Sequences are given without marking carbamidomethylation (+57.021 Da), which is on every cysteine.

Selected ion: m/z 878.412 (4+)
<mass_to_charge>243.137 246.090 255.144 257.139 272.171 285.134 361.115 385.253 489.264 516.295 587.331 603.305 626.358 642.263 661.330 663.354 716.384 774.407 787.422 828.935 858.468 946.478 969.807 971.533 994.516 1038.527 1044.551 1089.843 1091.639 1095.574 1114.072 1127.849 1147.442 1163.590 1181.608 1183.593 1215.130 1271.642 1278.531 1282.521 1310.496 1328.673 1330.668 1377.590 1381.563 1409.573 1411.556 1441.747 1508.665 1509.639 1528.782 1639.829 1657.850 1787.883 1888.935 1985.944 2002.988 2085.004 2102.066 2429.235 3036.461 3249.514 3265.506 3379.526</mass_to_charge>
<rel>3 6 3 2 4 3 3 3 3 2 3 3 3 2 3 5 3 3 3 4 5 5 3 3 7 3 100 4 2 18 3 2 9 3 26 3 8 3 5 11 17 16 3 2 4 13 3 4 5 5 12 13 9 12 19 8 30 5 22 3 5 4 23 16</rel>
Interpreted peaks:
ion	m/z
y2 +PR	272.171
y3 +L	385.253
y4 +M	516.295
y5 +A	587.331
y10	1044.551
y11 +H	1181.608
y12 +F	1328.673
y13 +I	1441.747
y14 +S	1528.782
y15^2 +Q	828.935
y16 +M	1787.883
y17 +T	1888.935
y18 +N	2002.988
y19 +V	2102.066
y28	3265.506
y29 +N	3379.526
b2 +MN	246.090
b3 +D	361.115
b9	1147.442
b10 +Y	1310.496
b11 +V	1409.573
b12 +V	1508.665
y2-NH3	255.144
y11-H2O	1163.590
y15-NH3	1639.829
y18-NH3	1985.944
y19-NH3	2085.004
FH-CO internal	257.139
FH internal	285.134
Top candidate: MNDDEAWREYVVNTMQSIFHPTSTAAMLPR (99%)
Formula: C152H232N42O48S3 | Calculated mass: 3509.6166 Da | Bonds covered: 19 of 29 | Protein: Glucose-methanol-choline oxidoreductase N-terminal domain-containing protein (SMACR_00180, A0A8S9A8V0) | Taxon: Sordaria macrospora | Neutral mass: 3509.619 Da

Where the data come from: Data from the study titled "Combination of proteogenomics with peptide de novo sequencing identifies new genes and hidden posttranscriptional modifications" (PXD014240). Organism of origin: Sordaria macrospora. Conditions of this sample: strain: R19027 (wild type); genotype: wild type; genome: PRJNA391581; material: mycelium; time: 7 days; medium: BMM liquid medium; method: trypsin digestion, pH 8. Digest: trypsin.